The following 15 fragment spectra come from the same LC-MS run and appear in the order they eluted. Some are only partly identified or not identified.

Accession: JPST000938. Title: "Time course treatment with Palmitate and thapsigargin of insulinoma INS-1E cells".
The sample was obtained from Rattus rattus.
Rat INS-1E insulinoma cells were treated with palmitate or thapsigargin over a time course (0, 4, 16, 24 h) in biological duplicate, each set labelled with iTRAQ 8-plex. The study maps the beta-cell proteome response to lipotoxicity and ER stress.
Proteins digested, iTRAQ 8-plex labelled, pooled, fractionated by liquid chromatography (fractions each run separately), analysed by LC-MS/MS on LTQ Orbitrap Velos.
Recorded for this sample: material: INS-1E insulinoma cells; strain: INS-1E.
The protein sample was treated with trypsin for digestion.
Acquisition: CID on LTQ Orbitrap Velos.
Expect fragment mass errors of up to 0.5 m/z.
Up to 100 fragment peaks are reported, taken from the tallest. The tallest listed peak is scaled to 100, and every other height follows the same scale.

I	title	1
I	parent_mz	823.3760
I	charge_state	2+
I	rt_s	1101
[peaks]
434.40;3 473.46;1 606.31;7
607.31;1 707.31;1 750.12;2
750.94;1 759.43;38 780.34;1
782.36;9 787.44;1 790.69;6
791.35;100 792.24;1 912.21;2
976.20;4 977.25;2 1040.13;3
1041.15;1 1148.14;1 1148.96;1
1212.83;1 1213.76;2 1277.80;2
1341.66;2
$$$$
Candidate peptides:
1) [iTRAQ8plex]-EGDSM[Oxidation]M[Oxidation]GEQVAR, high
Modified residues: an iTRAQ 8-plex tag on the N-terminus, oxidation on M5 and oxidation on M6 | Calculated mass: 1644.7390 Da | Protein match: Prostaglandin reductase 1 (Ptgr1, P97584) | Precursor neutral mass: 1644.737 Da
Matched peaks:
434.40	b_1
606.31	b_3
607.31	b_3 isotope

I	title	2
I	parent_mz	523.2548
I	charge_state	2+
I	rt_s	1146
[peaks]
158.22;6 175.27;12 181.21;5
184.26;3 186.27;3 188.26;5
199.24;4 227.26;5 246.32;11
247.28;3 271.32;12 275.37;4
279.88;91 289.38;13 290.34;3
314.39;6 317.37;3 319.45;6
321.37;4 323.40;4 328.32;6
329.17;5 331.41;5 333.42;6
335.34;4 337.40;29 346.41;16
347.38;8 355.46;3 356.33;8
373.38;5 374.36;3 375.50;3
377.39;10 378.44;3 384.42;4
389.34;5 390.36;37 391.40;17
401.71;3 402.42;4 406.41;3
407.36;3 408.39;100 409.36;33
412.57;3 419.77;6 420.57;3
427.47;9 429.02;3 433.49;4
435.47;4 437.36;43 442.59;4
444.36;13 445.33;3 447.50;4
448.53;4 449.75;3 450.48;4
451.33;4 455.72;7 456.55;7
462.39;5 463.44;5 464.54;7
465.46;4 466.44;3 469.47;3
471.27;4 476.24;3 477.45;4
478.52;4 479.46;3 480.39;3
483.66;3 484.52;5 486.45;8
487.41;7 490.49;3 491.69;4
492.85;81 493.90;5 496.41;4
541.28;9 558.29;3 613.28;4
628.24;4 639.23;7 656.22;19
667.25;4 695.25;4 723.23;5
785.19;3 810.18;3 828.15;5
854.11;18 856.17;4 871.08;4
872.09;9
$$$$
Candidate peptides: not identified
Precursor neutral mass: 1044.495 Da

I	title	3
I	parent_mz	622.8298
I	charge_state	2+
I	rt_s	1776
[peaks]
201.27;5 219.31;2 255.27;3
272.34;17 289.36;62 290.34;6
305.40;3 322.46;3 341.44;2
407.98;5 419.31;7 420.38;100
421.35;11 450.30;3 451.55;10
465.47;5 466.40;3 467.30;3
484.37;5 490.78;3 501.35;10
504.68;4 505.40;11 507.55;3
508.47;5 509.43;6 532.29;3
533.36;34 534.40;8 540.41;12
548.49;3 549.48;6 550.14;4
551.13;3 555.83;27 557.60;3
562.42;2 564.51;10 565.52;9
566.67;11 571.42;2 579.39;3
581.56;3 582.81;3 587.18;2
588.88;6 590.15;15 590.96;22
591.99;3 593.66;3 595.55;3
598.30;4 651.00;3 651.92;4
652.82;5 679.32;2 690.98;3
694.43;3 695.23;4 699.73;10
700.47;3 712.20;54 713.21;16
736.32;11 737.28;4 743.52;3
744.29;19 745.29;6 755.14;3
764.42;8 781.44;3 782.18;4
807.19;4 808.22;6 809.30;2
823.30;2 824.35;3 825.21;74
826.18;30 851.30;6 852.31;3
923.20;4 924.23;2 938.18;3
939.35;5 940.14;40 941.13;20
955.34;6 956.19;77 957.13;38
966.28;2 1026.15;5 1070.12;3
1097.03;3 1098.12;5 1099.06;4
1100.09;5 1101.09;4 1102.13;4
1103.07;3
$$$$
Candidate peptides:
1) [iTRAQ8plex]-DLPNPDNR, high
Modified residues: an iTRAQ 8-plex tag on the N-terminus | Calculated mass: 1243.6464 Da | Protein match: Transcription factor 20 (Tcf20, A0A8I5YBI4) | Precursor neutral mass: 1243.645 Da
Matched peaks:
289.36	y_2
420.38	b_1
421.35	b_1 isotope
501.35	y_4
505.40	a_2
533.36	b_2
534.40	b_2 isotope
695.23	y_6-NH3
712.20	y_6
713.21	y_6 isotope
744.29	b_4
745.29	b_4 isotope
824.35	b_5-NH3
825.21	y_7
826.18	y_7 isotope
939.35	b_6-NH3
956.19	b_6
957.13	b_6 isotope

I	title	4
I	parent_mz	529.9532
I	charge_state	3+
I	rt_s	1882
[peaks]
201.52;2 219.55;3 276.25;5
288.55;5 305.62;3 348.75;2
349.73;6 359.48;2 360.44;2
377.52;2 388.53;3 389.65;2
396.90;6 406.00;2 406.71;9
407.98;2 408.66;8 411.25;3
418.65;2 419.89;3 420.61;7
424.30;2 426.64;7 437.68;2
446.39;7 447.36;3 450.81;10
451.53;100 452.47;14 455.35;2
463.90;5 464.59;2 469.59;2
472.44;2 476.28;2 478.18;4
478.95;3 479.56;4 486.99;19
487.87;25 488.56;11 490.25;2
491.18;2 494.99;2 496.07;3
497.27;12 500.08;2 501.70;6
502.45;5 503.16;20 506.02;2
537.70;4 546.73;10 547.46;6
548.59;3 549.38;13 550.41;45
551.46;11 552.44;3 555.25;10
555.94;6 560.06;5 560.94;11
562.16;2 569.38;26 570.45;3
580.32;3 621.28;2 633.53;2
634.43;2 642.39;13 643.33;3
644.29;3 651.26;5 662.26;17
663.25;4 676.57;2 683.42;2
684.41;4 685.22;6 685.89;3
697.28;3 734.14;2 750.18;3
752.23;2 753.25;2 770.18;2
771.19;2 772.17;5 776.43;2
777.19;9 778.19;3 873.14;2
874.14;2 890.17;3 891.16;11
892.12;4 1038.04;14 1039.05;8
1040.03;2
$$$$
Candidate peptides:
1) [iTRAQ8plex]-DEIDNM[Oxidation]VK[iTRAQ8plex], high
Modified residues: an iTRAQ 8-plex tag on the N-terminus, oxidation on M6 and an iTRAQ 8-plex tag on K8 | Calculated mass: 1586.8435 Da | Precursor neutral mass: 1586.838 Da
Matched peaks:
406.71	y_4++
451.53	y_1
452.47	y_1 isotope
463.90	y_5++
549.38	b_2
550.41	y_2
551.46	y_2 isotope
569.38	b_7++
644.29	b_3-H2O
662.26	b_3
663.25	b_3 isotope
697.28	y_3
777.19	b_4
778.19	b_4 isotope
891.16	b_5
892.12	b_5 isotope

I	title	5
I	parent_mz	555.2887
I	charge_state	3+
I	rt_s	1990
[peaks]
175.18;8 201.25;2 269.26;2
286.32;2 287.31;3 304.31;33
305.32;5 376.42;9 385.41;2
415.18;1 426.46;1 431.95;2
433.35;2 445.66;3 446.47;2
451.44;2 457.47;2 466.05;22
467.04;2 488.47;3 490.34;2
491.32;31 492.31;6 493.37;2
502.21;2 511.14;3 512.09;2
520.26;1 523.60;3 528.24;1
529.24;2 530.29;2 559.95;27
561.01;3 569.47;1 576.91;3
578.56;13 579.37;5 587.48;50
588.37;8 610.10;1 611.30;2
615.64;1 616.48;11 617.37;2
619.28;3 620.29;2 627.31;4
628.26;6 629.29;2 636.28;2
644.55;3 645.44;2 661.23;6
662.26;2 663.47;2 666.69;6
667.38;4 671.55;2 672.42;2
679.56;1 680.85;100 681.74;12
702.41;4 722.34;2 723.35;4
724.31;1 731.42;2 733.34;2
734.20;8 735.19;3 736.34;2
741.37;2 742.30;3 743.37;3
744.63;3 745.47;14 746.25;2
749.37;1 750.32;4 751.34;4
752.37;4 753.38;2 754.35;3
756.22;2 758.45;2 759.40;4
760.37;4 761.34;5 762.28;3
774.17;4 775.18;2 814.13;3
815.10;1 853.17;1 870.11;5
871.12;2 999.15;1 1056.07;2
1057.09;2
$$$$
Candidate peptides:
1) [iTRAQ8plex]-ADQDRLDLEER, very high
Modified residues: an iTRAQ 8-plex tag on the N-terminus | Calculated mass: 1662.8480 Da | Precursor neutral mass: 1662.844 Da
Matched peaks:
175.18	y_1
304.31	y_2
376.42	b_1
433.35	y_3
466.05	y_7++
491.32	b_2
492.31	b_2 isotope
559.95	b_7++
578.56	y_9-H2O++
587.48	y_9++
616.48	b_8++
619.28	b_3
661.23	y_5
662.26	y_5 isotope
680.85	b_9++
745.47	b_10++

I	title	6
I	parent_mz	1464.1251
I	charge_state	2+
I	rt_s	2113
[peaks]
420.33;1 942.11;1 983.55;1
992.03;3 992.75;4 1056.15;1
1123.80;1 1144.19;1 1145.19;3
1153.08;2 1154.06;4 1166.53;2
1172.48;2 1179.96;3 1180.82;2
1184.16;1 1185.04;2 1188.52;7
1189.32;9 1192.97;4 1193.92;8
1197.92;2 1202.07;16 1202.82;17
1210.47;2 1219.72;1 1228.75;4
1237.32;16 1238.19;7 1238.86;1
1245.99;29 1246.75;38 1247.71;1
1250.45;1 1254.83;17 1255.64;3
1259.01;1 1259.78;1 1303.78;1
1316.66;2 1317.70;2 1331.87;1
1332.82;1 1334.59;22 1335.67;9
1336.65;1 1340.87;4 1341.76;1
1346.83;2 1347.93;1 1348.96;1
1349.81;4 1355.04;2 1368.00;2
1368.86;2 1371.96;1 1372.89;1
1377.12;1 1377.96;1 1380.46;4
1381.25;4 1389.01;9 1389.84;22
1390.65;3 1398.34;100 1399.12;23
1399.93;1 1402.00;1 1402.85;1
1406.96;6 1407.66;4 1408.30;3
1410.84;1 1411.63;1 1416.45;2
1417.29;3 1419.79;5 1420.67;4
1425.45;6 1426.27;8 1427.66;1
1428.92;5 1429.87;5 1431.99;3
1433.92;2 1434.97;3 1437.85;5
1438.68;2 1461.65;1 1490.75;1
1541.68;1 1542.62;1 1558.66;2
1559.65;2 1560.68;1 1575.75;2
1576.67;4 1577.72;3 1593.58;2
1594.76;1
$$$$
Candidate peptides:
1) [iTRAQ8plex]-DYSGSQGGYDRYSGGNYRDNYDN, very high
Modified residues: an iTRAQ 8-plex tag on the N-terminus | Calculated mass: 2926.2333 Da | Protein match: RNA-binding protein 3 (Rbm3, Q925G0) | Precursor neutral mass: 2926.236 Da
Matched peaks:
1202.07	b_19++
1245.99	y_22-H2O++ or y_22-NH3++
1254.83	y_22++
1334.59	b_10
1335.67	b_10 isotope
1398.34	b_22++
1575.75	y_13-H2O
1576.67	y_13-NH3
1577.72	y_13-NH3 isotope

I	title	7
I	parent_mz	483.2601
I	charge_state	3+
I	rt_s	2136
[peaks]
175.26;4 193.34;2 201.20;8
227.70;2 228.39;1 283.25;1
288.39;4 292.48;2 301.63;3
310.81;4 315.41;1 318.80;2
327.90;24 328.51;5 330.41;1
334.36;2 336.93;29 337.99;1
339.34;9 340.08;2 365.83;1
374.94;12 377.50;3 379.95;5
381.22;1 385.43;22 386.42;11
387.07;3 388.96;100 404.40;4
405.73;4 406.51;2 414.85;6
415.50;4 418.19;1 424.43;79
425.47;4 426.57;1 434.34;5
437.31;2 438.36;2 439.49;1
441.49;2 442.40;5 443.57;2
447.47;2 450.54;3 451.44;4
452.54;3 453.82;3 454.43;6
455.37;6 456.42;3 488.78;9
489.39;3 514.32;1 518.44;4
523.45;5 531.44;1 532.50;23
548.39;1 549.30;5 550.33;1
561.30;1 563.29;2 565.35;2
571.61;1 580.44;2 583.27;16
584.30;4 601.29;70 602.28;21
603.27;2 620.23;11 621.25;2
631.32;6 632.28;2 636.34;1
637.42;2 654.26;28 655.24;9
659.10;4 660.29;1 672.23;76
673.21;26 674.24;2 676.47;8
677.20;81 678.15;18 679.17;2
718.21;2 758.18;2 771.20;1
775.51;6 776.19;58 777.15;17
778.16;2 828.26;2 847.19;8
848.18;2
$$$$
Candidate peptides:
1) [iTRAQ8plex]-EDAGVAESPLR, very high
Modified residues: an iTRAQ 8-plex tag on the N-terminus | Calculated mass: 1446.7621 Da | Protein match: Nuclear pore complex protein Nup88 (Nup88, O08658) | Precursor neutral mass: 1446.758 Da
Matched peaks:
336.93	y_6++
339.34	b_4++
388.96	b_5++
424.43	b_6++
488.78	b_7++
532.50	b_8++
549.30	b_2
550.33	b_2 isotope
601.29	y_5
602.28	y_5 isotope
620.23	b_3
621.25	b_3 isotope
654.26	y_6-H2O
655.24	y_6-H2O isotope
672.23	y_6
673.21	y_6 isotope
677.20	b_4
678.15	b_4 isotope
776.19	b_5
777.15	b_5 isotope
847.19	b_6
848.18	b_6 isotope

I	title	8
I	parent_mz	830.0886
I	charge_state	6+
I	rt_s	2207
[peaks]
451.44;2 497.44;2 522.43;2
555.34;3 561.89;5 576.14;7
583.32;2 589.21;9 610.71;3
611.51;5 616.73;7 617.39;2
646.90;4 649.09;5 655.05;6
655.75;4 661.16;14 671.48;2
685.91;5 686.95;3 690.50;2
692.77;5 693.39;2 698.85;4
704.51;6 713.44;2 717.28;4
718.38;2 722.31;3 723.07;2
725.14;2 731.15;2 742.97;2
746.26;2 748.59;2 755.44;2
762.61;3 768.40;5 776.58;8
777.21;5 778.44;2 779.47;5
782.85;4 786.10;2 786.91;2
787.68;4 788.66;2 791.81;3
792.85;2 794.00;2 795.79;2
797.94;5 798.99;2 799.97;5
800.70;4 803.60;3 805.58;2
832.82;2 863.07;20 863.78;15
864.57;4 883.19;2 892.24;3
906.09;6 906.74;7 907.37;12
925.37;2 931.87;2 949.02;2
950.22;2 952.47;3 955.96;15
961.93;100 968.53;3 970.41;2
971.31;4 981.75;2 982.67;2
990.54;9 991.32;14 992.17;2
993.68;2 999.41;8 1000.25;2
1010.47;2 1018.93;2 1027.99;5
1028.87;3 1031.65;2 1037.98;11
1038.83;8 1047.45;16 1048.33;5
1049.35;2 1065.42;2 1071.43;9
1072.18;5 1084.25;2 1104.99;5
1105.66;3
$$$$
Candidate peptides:
1) [iTRAQ8plex]-GK[iTRAQ8plex]QAEVADQQTTDLPAENGETENQSPASEEEK[iTRAQ8plex]EAK[iTRAQ8plex], high
Modified residues: an iTRAQ 8-plex tag on the N-terminus, an iTRAQ 8-plex tag on K2, an iTRAQ 8-plex tag on K32 and an iTRAQ 8-plex tag on K35 | Calculated mass: 4974.5253 Da | Protein match: High-mobility group nucleosome binding domain 1 (Hmgn1, Q5U1W8) | Precursor neutral mass: 4974.488 Da
Matched peaks:
776.58	b_2-H2O
863.78	y_10++
907.37	y_11++
961.93	y_21+++
991.32	b_13++
1047.45	b_14++
1071.43	y_24+++

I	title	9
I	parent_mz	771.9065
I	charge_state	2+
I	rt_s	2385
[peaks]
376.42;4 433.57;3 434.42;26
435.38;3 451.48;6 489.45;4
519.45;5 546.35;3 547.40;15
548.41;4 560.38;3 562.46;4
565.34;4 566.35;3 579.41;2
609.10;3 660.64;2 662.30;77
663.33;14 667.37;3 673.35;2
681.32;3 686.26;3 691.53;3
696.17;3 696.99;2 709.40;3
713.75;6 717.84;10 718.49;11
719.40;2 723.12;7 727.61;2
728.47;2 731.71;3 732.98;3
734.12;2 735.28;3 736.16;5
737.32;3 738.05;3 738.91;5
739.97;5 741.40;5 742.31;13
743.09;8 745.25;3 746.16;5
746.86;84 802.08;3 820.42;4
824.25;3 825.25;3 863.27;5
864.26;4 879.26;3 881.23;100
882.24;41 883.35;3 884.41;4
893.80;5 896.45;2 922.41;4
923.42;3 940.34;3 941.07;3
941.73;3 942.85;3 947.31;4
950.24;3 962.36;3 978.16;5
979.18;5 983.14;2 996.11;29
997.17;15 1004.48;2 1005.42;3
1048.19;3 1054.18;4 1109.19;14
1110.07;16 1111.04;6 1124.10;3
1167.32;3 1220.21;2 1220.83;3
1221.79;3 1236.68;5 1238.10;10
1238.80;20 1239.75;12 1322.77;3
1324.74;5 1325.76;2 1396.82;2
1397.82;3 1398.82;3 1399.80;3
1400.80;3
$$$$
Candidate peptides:
1) [iTRAQ8plex]-AGYRMAREER, low
Precursor neutral mass: 1541.798 Da
Matched peaks:
376.42	b_1
660.64	y_5

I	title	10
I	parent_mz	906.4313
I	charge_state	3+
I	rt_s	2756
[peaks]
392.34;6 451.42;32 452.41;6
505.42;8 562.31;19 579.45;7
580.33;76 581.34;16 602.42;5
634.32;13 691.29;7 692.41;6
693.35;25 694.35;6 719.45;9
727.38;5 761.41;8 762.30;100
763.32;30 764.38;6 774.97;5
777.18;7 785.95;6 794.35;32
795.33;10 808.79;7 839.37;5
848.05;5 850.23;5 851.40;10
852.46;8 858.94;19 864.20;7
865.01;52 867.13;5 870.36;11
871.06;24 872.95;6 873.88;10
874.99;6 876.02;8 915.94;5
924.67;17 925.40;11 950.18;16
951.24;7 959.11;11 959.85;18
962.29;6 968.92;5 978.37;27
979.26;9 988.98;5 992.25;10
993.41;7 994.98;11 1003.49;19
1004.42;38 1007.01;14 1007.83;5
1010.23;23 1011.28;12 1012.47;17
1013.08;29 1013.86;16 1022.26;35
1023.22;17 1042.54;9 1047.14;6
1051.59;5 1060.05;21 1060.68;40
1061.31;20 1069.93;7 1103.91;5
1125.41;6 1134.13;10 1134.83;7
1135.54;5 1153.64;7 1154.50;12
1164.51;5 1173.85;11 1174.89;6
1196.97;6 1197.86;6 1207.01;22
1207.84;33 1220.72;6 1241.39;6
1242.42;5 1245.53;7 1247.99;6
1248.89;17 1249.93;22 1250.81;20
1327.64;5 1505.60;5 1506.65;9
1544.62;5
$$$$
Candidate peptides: none found
Precursor neutral mass: 2716.272 Da

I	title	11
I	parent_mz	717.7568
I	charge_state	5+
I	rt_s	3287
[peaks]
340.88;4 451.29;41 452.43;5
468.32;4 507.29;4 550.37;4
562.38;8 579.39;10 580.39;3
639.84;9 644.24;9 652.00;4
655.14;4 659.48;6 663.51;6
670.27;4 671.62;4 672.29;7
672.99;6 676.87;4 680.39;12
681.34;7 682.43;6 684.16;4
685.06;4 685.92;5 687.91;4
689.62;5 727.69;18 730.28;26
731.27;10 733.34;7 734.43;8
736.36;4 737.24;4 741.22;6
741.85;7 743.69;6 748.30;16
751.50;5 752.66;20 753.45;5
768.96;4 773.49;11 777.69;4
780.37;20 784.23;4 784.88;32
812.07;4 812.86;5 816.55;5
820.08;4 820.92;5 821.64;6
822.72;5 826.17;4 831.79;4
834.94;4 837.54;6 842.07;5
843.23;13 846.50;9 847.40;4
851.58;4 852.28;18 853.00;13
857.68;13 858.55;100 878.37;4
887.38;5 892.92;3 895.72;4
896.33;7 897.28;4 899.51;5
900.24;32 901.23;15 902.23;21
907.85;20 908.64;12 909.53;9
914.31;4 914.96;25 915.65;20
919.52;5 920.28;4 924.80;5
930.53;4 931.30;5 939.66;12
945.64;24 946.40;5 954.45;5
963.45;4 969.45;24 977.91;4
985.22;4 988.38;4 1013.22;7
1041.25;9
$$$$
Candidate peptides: none found
Precursor neutral mass: 3583.748 Da

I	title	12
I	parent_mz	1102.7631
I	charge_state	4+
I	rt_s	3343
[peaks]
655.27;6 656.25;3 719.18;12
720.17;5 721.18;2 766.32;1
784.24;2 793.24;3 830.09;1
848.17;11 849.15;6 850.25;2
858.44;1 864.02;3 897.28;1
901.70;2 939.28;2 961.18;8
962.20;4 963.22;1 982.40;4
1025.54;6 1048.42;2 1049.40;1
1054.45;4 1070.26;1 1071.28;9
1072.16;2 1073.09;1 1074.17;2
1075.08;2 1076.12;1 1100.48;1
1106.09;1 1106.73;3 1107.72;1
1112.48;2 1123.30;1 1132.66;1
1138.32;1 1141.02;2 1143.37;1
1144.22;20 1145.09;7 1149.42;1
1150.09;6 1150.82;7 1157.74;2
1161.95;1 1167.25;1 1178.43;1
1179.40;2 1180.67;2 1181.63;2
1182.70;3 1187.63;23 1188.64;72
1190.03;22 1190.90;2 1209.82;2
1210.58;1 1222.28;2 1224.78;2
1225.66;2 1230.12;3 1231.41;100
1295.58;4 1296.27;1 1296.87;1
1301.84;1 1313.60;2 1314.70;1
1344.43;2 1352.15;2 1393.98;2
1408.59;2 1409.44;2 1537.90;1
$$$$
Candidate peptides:
1) [iTRAQ8plex]-TQQFFDEAELHHQQM[Oxidation]ADPDLLEESSSLLEPNEM[Oxidation]GR, high
Modified residues: an iTRAQ 8-plex tag on the N-terminus, oxidation on M15 and oxidation on M33 | Calculated mass: 4407.0214 Da | Protein match: V-type proton ATPase subunit a (Atp6v0a1, Q2I6B4) | Precursor neutral mass: 4407.023 Da
Matched peaks:
719.18	y_6
720.17	y_6 isotope
848.17	y_7
849.15	y_7 isotope
961.18	y_8
962.20	y_8 isotope
1071.28	b_6
1072.16	b_6 isotope
1144.22	y_10-NH3 or b_27-NH3+++
1187.63	b_28+++
1188.64	b_17++
1231.41	y_11-NH3

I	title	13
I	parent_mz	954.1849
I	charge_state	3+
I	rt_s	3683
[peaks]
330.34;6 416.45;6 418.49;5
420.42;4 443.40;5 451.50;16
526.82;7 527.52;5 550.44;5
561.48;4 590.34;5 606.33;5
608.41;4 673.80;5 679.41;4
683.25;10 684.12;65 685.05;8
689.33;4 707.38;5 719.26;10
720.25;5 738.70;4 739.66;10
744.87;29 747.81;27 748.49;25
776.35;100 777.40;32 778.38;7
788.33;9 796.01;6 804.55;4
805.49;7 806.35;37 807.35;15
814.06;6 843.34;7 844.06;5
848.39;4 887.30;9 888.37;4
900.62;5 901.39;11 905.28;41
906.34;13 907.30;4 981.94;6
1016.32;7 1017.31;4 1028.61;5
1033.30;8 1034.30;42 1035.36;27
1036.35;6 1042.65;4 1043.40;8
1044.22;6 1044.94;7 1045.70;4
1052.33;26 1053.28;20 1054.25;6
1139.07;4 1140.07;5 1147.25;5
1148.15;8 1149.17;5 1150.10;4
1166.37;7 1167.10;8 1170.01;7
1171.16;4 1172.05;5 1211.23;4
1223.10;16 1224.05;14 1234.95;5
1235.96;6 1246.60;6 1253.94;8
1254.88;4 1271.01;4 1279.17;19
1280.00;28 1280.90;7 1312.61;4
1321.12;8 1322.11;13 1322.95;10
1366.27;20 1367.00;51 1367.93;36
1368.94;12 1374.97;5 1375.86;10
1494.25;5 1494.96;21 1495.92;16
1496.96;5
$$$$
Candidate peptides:
1) [iTRAQ8plex]-DSVTVFVSNLPYSIEEPEVK[iTRAQ8plex], very high
Modified residues: an iTRAQ 8-plex tag on the N-terminus and an iTRAQ 8-plex tag on K20 | Calculated mass: 2859.5367 Da | Protein match: Spliceosome associated factor 3, U4/U6 recycling protein (Sart3, D3ZAS8) | Precursor neutral mass: 2859.533 Da
Matched peaks:
606.33	b_3
679.41	y_3
684.12	b_10++
689.33	b_4-H2O
707.38	b_4
747.81	y_10++
776.35	y_4
777.40	y_4 isotope
788.33	b_5-H2O
806.35	b_5
807.35	b_5 isotope
887.30	y_5-H2O
905.28	y_5 or y_13++
1034.30	y_6
1035.36	y_6 isotope
1052.33	b_7
1053.28	b_7 isotope

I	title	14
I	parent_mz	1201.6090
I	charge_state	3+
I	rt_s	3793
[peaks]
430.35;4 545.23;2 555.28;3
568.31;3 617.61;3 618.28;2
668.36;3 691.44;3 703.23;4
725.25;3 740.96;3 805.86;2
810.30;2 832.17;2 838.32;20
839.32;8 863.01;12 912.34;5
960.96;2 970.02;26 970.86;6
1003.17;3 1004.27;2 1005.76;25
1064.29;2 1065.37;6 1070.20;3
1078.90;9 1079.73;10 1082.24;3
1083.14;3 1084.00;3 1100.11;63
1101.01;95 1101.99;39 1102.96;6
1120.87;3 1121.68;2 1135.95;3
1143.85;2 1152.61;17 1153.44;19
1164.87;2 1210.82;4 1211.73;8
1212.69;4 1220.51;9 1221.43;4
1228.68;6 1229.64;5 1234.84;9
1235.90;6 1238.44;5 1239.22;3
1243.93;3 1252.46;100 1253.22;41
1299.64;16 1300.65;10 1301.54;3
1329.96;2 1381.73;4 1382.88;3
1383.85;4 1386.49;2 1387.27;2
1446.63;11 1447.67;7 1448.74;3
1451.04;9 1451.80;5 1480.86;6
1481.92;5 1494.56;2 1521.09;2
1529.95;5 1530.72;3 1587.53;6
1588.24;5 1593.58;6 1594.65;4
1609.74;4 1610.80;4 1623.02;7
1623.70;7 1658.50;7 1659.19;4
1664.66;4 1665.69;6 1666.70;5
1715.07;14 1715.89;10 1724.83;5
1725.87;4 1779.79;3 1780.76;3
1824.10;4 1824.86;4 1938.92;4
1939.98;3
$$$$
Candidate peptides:
1) [iTRAQ8plex]-LHLGIPEAVFVEDVDAFM[Oxidation]AQPGNESADAALR, very high
Modified residues: an iTRAQ 8-plex tag on the N-terminus and oxidation on M18 | Calculated mass: 3601.8030 Da | Protein match: Prefoldin subunit 3 (Vbp1, A6KU95) | Precursor neutral mass: 3601.805 Da
Matched peaks:
430.35	y_4
545.23	y_5
555.28	b_2
668.36	b_3
703.23	y_7
838.32	b_5
839.32	b_5 isotope
863.01	b_13++
970.02	b_15++
1005.76	b_16++
1078.90	b_17++
1152.61	b_18++
1211.73	y_12-NH3
1212.69	y_12-NH3 isotope
1228.68	y_12
1229.64	y_12 isotope
1234.84	b_9 or y_23++
1252.46	b_20++
1299.64	y_13
1381.73	b_10
1382.88	b_10 isotope
1446.63	y_14
1447.67	y_14 isotope
1451.04	b_24++
1480.86	b_11
1481.92	b_11 isotope
1529.95	b_26++
1623.02	b_28++
1658.50	b_29++
1664.66	y_16
1715.07	b_30++
1724.83	b_13
1725.87	b_13 isotope
1779.79	y_17
1780.76	y_17 isotope
1824.10	b_14
1938.92	b_15
1939.98	b_15 isotope

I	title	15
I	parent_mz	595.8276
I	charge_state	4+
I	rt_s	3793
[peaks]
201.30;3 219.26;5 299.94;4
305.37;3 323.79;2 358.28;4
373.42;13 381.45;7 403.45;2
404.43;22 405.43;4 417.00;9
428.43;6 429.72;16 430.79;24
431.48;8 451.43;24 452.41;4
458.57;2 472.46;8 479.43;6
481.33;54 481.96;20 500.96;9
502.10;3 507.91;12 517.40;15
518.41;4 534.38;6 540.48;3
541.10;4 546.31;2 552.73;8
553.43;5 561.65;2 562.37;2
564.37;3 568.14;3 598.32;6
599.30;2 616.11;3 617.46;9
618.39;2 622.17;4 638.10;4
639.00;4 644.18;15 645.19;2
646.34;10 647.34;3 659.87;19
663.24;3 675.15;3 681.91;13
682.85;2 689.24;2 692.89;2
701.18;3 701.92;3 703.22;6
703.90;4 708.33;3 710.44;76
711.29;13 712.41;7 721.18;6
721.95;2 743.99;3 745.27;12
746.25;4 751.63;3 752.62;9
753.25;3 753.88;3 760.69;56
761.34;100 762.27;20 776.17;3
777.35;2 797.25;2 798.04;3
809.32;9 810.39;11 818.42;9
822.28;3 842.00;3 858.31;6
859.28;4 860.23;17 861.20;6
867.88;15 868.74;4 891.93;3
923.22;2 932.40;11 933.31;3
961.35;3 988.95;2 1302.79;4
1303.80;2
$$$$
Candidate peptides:
1) [iTRAQ8plex]-VLEDVTGEEFVLFM[Oxidation]K[iTRAQ8plex], very high
Modified residues: an iTRAQ 8-plex tag on the N-terminus, oxidation on M14 and an iTRAQ 8-plex tag on K15 | Calculated mass: 2379.2857 Da | Protein match: Apoptosis inhibitor 5 (Api5, B1WC49) | Precursor neutral mass: 2379.281 Da
Matched peaks:
373.42	y_3++
404.43	b_1
405.43	b_1 isotope
429.72	y_4++
430.79	b_5++
451.43	y_1
452.41	y_1 isotope
481.33	b_6++
500.96	b_7-H2O++
517.40	b_2
518.41	b_2 isotope
552.73	y_6++
598.32	y_2
599.30	y_2 isotope
617.46	y_7++
646.34	b_3
647.34	b_3 isotope
681.91	y_8++
710.44	y_9++
745.27	y_3
746.25	y_3 isotope
760.69	y_10++
809.32	b_12-H2O++
810.39	y_11++
818.42	b_12++
858.31	y_4
859.28	y_4 isotope
860.23	b_5
861.20	b_5 isotope
867.88	y_12++
932.40	y_13++
961.35	b_6